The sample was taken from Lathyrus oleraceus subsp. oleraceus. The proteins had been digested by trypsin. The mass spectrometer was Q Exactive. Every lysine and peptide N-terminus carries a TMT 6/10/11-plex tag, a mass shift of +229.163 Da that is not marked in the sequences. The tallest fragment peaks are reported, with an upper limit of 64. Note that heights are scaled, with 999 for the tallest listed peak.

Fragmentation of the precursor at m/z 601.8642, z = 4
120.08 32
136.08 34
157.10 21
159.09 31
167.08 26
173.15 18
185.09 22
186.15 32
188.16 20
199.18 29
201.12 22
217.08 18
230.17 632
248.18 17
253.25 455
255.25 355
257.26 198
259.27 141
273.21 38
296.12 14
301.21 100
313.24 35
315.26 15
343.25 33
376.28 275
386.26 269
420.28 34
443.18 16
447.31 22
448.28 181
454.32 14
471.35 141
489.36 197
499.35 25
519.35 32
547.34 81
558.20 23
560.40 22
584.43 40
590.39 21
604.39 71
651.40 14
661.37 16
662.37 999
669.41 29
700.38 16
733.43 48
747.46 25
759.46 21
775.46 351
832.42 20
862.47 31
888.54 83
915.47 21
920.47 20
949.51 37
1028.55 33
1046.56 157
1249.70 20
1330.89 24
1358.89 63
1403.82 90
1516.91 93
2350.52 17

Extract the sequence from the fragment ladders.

The 4+ precursor at m/z 601.8642 corresponds to a neutral mass of 2403.428 Da.

Start at 19.018 (water plus a proton) and follow the y series from the C-terminus:
y1 376.28: +357.26 = K(+229.16)
y2 489.36: +113.08 = L/I
y3 604.39: +115.03 = D
y4 733.43: +129.04 = E
y5 862.47: +129.04 = E
y6 949.51: +87.04 = S
y7 1046.56: +97.05 = P
y8 1403.82: +357.26 = K(+229.16)
y9 1516.91: +113.09 = L/I
Step from the last y ion to MH+: 887.52 = a gap that this step does not resolve

With a proton (1.007) as the starting point, the b ladder from the N-terminus reads:
b1 301.21: +300.20 = A with the terminal +229.16
b2 448.28: +147.07 = F
b3 547.34: +99.06 = V
b4 662.37: +115.03 = D
b5 775.46: +113.09 = L/I
b6 888.54: +113.08 = L/I
b8 1358.89: +470.35 = a gap (could be K(+229.16) + L/I, in either order)

AFVDLILKPSEEDLK, calculated mass 2403.423 Da, is the peptide that was matched. The mass differences alone cannot distinguish L from I.

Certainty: very strong
Fragment annotation:
mz,ion
376.28,y1 +K
489.36,y2 +L
604.39,y3 +D
733.43,y4 +E
862.47,y5 +E
949.51,y6 +S
1046.56,y7 +P
1403.82,y8 +K
1516.91,y9 +L
301.21,b1 +A
448.28,b2 +F
547.34,b3 +V
662.37,b4 +D
775.46,b5 +L
888.54,b6 +I
1358.89,b8 +LK
471.35,y2-H2O
1028.55,y7-H2O
273.21,a1
420.28,a2
519.35,a3
747.46,a5
1330.89,a8
157.10,internal PS-CO
167.08,internal PS-H2O
185.09,internal PS
217.08,internal SE
443.18,internal PSEE
558.20,internal PSEED
584.43,internal ILK
120.08,imm F
230.17,whole tag